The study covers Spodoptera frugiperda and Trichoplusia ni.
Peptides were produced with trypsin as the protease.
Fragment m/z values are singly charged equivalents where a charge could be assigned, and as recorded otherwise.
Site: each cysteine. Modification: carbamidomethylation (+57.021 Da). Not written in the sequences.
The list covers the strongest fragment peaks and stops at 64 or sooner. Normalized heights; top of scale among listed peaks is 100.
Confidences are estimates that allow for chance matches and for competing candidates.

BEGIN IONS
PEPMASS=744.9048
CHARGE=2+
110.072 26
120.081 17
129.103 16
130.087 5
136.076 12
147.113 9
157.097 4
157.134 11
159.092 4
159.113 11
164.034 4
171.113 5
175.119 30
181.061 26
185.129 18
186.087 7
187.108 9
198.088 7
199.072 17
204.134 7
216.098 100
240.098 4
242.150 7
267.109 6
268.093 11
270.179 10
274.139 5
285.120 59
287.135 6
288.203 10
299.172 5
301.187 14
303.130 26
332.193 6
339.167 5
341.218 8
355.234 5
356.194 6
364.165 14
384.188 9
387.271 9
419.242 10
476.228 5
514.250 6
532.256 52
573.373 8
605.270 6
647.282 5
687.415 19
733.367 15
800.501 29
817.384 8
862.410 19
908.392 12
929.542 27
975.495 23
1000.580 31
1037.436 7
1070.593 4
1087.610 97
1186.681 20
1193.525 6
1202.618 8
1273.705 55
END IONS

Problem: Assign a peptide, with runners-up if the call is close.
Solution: SQSVSAELNSVVLR
Confidence: near certain, 99%
Runners-up: n/a

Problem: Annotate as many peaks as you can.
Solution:
mz,ion
175.119,y1
288.203,y2
387.271,y3
573.373,y5
687.415,y6
800.501,y7
929.542,y8
1000.580,y9
1087.610,y10
1186.681,y11
1273.705,y12
216.098,b2
303.130,b3
1070.593,y10-NH3
198.088,b2-H2O
199.072,b2-NH3
285.120,b3-H2O
384.188,b4-H2O
159.113,int. SV-CO
187.108,int. SV
274.139,int. SVS

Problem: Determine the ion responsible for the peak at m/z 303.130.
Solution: m/z 303.130 is labelled b3, which refers to the first 3 residues (SQS), charge 1+.

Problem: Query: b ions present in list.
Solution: b2 and b3.

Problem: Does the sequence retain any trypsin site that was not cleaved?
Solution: No missed cleavages.